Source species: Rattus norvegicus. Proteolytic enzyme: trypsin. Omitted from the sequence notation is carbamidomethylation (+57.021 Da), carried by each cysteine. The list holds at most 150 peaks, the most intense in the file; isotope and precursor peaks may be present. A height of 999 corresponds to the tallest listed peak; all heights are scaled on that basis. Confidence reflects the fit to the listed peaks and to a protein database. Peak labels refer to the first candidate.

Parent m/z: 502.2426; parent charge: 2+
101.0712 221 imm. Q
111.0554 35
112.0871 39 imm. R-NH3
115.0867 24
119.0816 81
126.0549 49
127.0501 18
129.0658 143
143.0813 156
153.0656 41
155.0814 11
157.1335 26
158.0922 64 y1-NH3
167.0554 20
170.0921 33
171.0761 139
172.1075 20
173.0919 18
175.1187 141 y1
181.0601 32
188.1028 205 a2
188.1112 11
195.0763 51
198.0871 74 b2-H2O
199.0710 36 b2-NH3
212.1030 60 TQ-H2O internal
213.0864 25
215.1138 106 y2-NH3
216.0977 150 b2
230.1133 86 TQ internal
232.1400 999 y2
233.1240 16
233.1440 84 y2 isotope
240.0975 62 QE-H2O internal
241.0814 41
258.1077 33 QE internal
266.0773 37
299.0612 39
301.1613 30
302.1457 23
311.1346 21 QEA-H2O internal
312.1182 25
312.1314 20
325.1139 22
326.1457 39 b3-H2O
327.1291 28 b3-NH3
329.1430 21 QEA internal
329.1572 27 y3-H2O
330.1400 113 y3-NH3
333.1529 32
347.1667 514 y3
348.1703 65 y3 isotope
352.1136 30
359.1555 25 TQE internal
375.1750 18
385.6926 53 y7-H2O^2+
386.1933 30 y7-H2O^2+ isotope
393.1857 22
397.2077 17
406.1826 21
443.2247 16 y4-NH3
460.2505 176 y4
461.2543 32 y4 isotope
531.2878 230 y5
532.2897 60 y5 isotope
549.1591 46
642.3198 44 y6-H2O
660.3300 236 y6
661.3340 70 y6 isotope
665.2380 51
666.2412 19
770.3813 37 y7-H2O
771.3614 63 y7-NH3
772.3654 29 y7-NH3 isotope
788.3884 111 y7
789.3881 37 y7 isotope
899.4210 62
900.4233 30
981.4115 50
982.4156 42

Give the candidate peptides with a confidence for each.
NTQEAIN[+0.9840]GR [firm, 99%]